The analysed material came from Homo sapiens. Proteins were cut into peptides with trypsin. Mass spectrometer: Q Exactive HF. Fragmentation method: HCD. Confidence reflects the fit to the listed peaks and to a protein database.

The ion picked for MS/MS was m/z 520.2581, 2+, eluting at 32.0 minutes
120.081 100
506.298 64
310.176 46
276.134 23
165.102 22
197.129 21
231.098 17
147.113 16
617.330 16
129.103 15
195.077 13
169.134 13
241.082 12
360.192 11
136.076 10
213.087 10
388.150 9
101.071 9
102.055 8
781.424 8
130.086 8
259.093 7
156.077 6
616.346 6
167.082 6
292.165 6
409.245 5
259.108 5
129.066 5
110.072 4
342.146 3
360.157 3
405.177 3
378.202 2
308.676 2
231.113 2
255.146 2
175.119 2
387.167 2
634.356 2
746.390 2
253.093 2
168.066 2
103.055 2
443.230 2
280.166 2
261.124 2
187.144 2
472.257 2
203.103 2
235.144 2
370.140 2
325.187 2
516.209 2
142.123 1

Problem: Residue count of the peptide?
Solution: Length: 8 residues.

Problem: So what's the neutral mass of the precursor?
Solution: The m/z less the proton mass (1.00728), all multiplied by 2, is 1038.502 Da.

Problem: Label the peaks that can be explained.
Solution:
y1+ 147.113
y2+ 310.176
y3+ 409.245
y4+ 506.298
y5+ 634.356
y6+ 781.424
b2+ 259.093
y1-H2O+ 129.103
y1-NH3+ 130.086
y2-H2O+ 292.165
y5-NH3+ 617.330
b2-H2O+ 241.082
b3-H2O+ 388.150
b4-H2O+ 516.209
a1+ 102.055
a2+ 231.098
int. PV-CO 169.134
int. PV 197.129
int. FQ 276.134
int. QPV 325.187
int. PVY 360.192
int. EFQ-H2O 387.167
int. EFQ 405.177
int. FQPV 472.257
imm Q 101.071
imm F 120.081
imm Y 136.076

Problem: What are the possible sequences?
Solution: EEFQPVYK - confident

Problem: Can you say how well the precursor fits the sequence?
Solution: The calculated value is m/z 520.2584, and the resulting error is -0.5 ppm.

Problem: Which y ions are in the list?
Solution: y1, y2, y3, y4, y5 and y6.

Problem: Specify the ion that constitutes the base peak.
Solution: The signal at m/z 120.081 is annotated imm F: the immonium ion of phenylalanine.